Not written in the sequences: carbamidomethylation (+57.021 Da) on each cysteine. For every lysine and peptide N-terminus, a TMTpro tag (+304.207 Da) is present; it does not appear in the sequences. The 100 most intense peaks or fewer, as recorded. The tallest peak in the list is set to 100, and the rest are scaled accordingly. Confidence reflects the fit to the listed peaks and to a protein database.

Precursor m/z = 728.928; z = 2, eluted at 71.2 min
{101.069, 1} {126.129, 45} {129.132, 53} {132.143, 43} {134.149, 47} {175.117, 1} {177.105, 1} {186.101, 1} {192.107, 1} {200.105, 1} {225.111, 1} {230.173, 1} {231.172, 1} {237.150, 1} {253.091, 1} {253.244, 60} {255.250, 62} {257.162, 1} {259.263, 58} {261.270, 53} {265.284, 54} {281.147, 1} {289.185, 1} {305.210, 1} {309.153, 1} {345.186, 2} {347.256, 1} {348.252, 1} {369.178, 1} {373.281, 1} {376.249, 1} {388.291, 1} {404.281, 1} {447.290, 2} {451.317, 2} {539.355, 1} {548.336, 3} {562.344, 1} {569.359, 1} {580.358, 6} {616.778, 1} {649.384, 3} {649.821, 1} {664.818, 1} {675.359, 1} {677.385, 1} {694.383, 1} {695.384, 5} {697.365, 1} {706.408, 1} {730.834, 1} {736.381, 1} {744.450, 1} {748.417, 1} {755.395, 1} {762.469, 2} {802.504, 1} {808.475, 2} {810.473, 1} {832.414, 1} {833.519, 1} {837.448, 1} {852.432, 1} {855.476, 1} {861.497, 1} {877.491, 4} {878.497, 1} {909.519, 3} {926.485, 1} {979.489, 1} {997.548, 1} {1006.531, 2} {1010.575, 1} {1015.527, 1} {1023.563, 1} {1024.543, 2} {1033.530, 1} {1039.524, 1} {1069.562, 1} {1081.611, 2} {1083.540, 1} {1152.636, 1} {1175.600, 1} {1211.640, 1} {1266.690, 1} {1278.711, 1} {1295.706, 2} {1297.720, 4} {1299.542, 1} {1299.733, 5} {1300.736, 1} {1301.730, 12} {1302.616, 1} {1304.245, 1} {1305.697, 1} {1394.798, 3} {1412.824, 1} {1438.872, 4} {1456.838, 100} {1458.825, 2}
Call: AATTLDEK
Posterior probability: 90%
PTMs: only the fixed ones
Elemental formula: C51[13C]14H111N11[15N]4O21
Explained intensity: 48%
Source protein: Probable ATP-dependent RNA helicase DDX27 (Ddx27, A0A8C2M796)
Position in protein: 106-113
Protein's organism: Cricetulus griseus
Neutral mass: 1455.841 Da
Residues the ladder does not order: none
Peak labels:
451.317	y1+
580.358	y2+
695.384	y3+
808.475	y4+
909.519	y5+
1010.575	y6+
1081.611	y7+
376.249	b1+
447.290	b2+
548.336	b3+
649.384	b4+
762.469	b5+
877.491	b6+
1006.531	b7+
562.344	y2-H2O+
677.385	y3-H2O+
744.450	b5-H2O+
348.252	a1+
1456.838	precursor+
126.129	reporter
129.132	reporter
132.143	reporter
134.149	reporter
878.497	b6+ iso1

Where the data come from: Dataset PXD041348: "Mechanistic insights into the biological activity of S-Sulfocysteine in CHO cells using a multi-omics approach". Organism: Cricetulus griseus. Digest: trypsin. Spectrometer: timsTOF Pro.